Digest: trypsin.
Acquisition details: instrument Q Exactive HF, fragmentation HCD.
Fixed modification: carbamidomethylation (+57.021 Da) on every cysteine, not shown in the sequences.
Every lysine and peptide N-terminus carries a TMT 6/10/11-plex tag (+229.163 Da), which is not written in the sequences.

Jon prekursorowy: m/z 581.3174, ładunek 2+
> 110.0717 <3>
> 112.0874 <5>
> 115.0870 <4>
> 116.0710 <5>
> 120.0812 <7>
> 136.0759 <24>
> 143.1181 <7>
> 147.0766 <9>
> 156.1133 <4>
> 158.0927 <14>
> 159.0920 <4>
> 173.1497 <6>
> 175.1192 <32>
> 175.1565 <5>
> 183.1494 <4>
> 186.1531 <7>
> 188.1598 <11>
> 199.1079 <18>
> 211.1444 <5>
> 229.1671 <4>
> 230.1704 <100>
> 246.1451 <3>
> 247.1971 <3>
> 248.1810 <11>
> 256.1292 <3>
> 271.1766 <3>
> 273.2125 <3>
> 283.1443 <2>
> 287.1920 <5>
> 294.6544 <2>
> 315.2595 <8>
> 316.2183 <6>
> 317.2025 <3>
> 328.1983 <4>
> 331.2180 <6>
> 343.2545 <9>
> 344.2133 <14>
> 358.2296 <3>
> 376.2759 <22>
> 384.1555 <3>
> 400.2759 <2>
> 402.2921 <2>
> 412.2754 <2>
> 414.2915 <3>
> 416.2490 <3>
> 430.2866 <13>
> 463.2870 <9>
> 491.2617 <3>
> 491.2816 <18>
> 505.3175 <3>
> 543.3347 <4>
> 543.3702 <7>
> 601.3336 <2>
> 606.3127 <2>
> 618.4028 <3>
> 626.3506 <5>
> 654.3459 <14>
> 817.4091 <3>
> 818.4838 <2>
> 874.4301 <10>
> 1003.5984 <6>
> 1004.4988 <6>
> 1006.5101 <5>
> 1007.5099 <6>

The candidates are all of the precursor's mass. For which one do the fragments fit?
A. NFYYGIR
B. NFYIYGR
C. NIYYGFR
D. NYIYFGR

NFYYGIR, listed as A.

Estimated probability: 99%
Labelled peaks: immonium R-NH3 at 112.0874, immonium F at 120.0812, immonium Y at 136.0759, y1-NH3 at 158.0927, y1 at 175.1192, whole tag at 230.1704, y2-NH3 at 271.1766, a1 at 316.2183, y3-NH3 at 328.1983, b1 at 344.2133, internal-YYG at 384.1555, a2 at 463.2870, y4-NH3 at 491.2617, b2 at 491.2816, a3 at 626.3506, b3 at 654.3459, b4 at 817.4091, b5 at 874.4301